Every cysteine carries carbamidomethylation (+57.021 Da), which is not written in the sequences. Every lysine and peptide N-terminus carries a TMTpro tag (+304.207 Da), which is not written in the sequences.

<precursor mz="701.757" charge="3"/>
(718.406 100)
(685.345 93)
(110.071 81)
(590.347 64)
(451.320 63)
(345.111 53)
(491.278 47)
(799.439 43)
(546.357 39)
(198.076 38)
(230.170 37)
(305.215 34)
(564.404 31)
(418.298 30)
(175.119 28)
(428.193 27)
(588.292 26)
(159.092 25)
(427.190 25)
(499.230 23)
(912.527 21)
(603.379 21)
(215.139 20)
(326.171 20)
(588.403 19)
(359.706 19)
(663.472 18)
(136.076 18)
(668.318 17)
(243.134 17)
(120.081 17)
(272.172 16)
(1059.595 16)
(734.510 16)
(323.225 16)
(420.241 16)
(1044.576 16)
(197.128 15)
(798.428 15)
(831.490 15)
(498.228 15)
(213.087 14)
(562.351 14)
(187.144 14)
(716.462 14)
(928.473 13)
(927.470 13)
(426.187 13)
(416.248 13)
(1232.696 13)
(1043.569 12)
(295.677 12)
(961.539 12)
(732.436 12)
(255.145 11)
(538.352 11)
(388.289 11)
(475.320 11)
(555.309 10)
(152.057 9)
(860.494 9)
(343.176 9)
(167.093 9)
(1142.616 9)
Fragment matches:
451.32  y1
564.40  y2
663.47  y3
734.51  y4
418.30  b1
546.36  b2
732.44  b3
860.49  b4
961.54  b5
1232.70  b8
1044.58  b6-18
110.07  immonium H
159.09  immonium W
305.22  whole tag
ID: LQWQTTLGHAVLK
Reliability: 99%
Modified residues: only the fixed ones | Elemental formula: C85[13C]14H161N21[15N]4O24 | Calculated monoisotopic mass: 2102.2497 Da | Intensity explained: 26% | Bond coverage: 10 of 12 | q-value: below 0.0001 | Neutral mass: 2102.249 Da | Residues whose order the peaks leave open: T6-G8
Looks chimeric with: DAVQLETLELPPGCVR, 3+, precursor 701.05. Ions: y1 175.12, b2 491.28, y5 588.29, b3 590.35, y6 685.35, b4 718.41, y7 798.43, b5 831.49, y8 927.47

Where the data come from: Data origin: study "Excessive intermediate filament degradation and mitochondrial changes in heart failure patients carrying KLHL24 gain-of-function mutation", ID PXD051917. Sample organism: Homo sapiens. Digestion of the proteins employed trypsin. The instrument in this experiment was Orbitrap Exploris 480; ions were fragmented by HCD.